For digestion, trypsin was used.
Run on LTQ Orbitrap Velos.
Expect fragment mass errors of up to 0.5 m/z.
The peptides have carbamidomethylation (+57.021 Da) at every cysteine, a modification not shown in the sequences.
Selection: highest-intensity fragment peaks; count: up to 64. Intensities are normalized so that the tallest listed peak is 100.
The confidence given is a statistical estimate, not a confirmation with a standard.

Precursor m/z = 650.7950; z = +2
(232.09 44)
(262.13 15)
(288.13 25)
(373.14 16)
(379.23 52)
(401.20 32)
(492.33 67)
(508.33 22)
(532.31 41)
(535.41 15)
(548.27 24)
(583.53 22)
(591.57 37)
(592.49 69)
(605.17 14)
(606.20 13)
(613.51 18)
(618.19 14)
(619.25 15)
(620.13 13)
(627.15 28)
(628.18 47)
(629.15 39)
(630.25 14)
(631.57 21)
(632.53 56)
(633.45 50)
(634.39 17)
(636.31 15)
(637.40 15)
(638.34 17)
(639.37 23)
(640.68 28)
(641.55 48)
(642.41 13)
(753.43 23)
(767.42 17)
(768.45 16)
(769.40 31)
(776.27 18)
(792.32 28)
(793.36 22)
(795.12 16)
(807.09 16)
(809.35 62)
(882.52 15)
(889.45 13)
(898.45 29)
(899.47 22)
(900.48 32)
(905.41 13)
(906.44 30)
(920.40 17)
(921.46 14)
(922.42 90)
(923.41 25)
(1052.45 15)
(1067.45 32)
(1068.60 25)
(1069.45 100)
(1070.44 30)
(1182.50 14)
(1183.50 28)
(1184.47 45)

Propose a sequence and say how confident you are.
  DGDIM(ox)NFLFNV (almost certain)

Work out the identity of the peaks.
232.09 y2 | 379.23 y3 | 492.33 y4 | 639.37 y5 | 753.43 y6 | 900.48 y7 | 288.13 b3 | 401.20 b4 | 548.27 b5 | 809.35 b7 | 922.42 b8 | 1069.45 b9 | 1183.50 b10 | 792.32 b7-17 | 905.41 b8-17 | 1052.45 b9-17 | 373.14 a4 | 641.55 parent-18^2 | 923.41 b8 13C | 1070.44 b9 13C

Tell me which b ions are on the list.
b3, b4, b5, b7, b8, b9 and b10.

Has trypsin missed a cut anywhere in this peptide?
Count: 0.

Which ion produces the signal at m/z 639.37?
At m/z 639.37: y5, corresponding to the last 5 residues (FLFNV), charge 1+.

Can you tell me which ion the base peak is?
At m/z 1069.45 the ion is b9, which denotes the first 9 residues (DGDIMNFLF), charge 1+.